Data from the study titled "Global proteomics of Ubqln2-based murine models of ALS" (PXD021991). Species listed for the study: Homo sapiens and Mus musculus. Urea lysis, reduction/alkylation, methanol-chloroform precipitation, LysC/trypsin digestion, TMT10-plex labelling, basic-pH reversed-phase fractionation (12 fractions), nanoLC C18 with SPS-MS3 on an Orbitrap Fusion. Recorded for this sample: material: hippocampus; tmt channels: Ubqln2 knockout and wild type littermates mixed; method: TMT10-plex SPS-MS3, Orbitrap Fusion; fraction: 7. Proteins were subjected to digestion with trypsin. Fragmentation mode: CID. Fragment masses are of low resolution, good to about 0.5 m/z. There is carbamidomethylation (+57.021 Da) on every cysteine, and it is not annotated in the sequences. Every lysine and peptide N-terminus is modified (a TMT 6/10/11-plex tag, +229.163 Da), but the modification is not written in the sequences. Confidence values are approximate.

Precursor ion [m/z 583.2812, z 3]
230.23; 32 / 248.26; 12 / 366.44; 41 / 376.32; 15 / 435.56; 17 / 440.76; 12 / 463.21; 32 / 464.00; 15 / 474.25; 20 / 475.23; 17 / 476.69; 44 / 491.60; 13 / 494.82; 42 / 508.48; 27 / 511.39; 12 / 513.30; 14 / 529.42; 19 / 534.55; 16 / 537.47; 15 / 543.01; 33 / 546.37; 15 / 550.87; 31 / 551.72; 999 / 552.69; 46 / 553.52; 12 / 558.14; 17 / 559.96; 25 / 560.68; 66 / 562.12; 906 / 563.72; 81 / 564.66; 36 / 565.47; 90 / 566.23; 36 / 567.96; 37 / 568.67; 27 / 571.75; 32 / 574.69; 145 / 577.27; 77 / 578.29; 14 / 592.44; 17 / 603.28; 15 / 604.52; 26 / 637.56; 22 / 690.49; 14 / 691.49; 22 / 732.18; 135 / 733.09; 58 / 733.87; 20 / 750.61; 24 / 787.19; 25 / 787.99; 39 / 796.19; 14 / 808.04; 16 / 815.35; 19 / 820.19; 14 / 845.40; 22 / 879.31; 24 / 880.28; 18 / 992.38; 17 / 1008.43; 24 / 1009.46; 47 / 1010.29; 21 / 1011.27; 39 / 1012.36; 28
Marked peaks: b6 = 879.31, b12 2+ = 787.19, y9-H2O 2+ = 563.72, y6 or b5 = 732.18
Shortlist:
#1 SGTEQM[+15.9949]HPAPYER (confidence 0.90)
Precursor mass error: +1.1 ppm | Share of listed intensity explained: 7% | Cleavages seen: 2 of 12 | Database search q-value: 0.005